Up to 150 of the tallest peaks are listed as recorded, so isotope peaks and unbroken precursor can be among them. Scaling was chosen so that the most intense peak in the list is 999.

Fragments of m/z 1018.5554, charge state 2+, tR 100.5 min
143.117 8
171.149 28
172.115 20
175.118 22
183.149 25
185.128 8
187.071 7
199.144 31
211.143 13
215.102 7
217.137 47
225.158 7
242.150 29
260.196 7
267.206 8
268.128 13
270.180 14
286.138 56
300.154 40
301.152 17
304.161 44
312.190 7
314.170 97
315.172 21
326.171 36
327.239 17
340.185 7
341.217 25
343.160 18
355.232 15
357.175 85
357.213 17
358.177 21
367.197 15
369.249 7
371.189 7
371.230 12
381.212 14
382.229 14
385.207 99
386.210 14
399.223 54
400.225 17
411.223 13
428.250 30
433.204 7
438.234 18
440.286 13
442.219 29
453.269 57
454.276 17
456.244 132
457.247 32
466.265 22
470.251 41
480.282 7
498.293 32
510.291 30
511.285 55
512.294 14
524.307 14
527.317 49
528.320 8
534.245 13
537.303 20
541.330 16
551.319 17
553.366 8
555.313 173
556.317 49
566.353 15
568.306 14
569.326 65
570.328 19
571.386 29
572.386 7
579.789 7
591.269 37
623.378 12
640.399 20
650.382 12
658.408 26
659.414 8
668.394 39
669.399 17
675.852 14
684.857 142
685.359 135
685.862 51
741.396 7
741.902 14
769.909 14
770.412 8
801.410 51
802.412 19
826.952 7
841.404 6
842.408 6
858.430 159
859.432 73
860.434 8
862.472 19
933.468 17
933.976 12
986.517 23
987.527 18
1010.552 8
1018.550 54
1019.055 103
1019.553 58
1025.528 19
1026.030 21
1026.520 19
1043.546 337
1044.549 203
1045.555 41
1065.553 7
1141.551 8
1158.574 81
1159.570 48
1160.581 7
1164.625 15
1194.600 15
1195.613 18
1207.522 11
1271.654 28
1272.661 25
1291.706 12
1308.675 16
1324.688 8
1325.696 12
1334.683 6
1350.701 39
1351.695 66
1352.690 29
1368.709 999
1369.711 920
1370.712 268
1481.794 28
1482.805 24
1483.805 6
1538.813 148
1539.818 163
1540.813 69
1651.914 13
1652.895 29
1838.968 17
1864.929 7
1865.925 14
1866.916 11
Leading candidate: VVDALGIPIDGKGPLGTEER [99%]
Modified residues: none
Molecular formula: C89H150N24O30
Calculated monoisotopic mass: 2035.0950 Da
Explained intensity: 81%
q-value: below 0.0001
Precursor neutral mass: 2035.096 Da
Order not shown by the fragments: P14-L15
Identified fragments: y13 at 1368.709; y13 isotope at 1369.711; y10 at 1043.546; y13 2nd isotope at 1370.712; y10 isotope at 1044.549; b6 at 555.313; y15 isotope at 1539.818; y8 at 858.430; y15 at 1538.813; y13++ at 684.857; y13++ isotope at 685.359; prec++ isotope at 1019.055; b4 at 385.207; b3 at 314.170; int. DALG at 357.175; y11 at 1158.574; y8 isotope at 859.432; y15 2nd isotope at 1540.813; prec++ 2nd isotope at 1019.553; int. VDA at 286.138; int. PIDGK at 511.285; int. VDAL at 399.223; prec++ at 1018.550; y7 at 801.410; y13++ 2nd isotope at 685.862; b6 isotope at 556.317; a6 at 527.317; y11 isotope at 1159.570; y2 at 304.161; y10 2nd isotope at 1045.555; int. DAL at 300.154; y13-H2O at 1350.701; b7 at 668.394; y5 at 591.269; int. PID at 326.171; b5 at 498.293; b2 at 199.144; int. ALG at 242.150; y12 at 1271.654; y14 at 1481.794; a2 at 171.149; y12 isotope at 1272.661; int. IP-CO at 183.149; y14 isotope at 1482.805; y9 at 986.517; y1 at 175.118; int. DALG isotope at 358.177; b3 isotope at 315.172; a7 at 640.399; b6-H2O at 537.303; y10-H2O at 1025.528; y7 isotope at 802.412; y9 isotope at 987.527; int. VDAL isotope at 400.225; a4 at 357.213; b7 isotope at 669.399; int. DGK at 301.152; int. ALGI at 355.232; b4-H2O at 367.197; y15++ at 769.909; int. PIDGK isotope at 512.294; int. PIDGKG at 568.306; y13-H2O++ at 675.852; b4 isotope at 386.210; int. IP at 211.143; y4 at 534.245; b7-H2O at 650.382; y15++ isotope at 770.412; int. AL at 185.128; a6 isotope at 528.320; y11-NH3 at 1141.551; y8 2nd isotope at 860.434; y14++ at 741.396; int. DA at 187.071; int. VD at 215.102; y11 2nd isotope at 1160.581; b5-H2O at 480.282; y3 at 433.204; y11++ at 579.789; y8-NH3 at 841.404; y14 2nd isotope at 1483.805; y8-NH3 isotope at 842.408

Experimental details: The specimen is from Mytilus edulis. The sample: material: digestive gland mitochondria; extract: phosphoprotein enrichment; treatment: hypoxia-reoxygenation (10 min anoxia, 15 min reoxygenation). The digesting enzyme was trypsin. Acquisition was done on Q Exactive.